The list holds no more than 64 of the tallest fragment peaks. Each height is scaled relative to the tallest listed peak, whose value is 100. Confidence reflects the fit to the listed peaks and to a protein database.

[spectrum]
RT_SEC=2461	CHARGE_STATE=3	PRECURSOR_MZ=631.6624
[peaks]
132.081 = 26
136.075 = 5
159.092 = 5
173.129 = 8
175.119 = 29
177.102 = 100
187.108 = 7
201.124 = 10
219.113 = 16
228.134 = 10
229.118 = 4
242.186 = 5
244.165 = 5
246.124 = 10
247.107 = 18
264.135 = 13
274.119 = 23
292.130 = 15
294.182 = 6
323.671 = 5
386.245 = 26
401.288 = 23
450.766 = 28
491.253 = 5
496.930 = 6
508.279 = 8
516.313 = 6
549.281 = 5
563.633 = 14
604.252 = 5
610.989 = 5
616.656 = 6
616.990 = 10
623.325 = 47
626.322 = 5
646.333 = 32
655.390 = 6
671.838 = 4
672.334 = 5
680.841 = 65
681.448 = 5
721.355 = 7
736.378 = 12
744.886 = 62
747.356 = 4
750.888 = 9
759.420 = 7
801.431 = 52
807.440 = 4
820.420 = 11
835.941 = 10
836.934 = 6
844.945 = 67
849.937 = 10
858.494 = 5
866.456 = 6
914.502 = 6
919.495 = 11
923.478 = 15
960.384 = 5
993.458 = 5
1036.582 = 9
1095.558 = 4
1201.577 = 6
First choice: (+57.02)-FSLKDTEDEVRDIIR, probability 85%; else other, probability 15%
Mods: carbamidomethylation on the N-terminus; Chemical formula: C81H133N23O29; Precursor error: +0.7 ppm; Matched intensity: 67%
Fragment ions: 173.129: int. SL-CO | 175.119: y1 | 177.102: a1 | 201.124: int. SL | 229.118: int. EV | 242.186: int. LK | 264.135: a2 | 274.119: b2-H2O | 292.130: b2 | 386.245: y6++ | 401.288: y3 | 450.766: y7++ | 496.930: y12+++ | 508.279: y8++ | 516.313: y4 | 563.633: y14+++ | 623.325: y10++ | 655.390: y5-NH3 | 671.838: y11-H2O++ | 672.334: y11-NH3++ | 680.841: y11++ | 736.378: y12-NH3++ | 744.886: y12++ | 801.431: y13++ | 835.941: y14-H2O++ | 844.945: y14++ | 993.458: b8

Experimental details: The sample analysed here came from Sus scrofa domesticus. Decellularized porcine heart extracellular matrix (HEM) hydrogel, used as a scaffold for engineered human cardiac tissues, was profiled by bottom-up proteomics. The design tests reproducibility across production batches from one donor (A#1–A#3) and across different donor hearts (A, B, C). Conditions of this sample: material: decellularized heart extracellular matrix hydrogel. Protease for the digest: trypsin. Instrument: Q Exactive HF, HCD.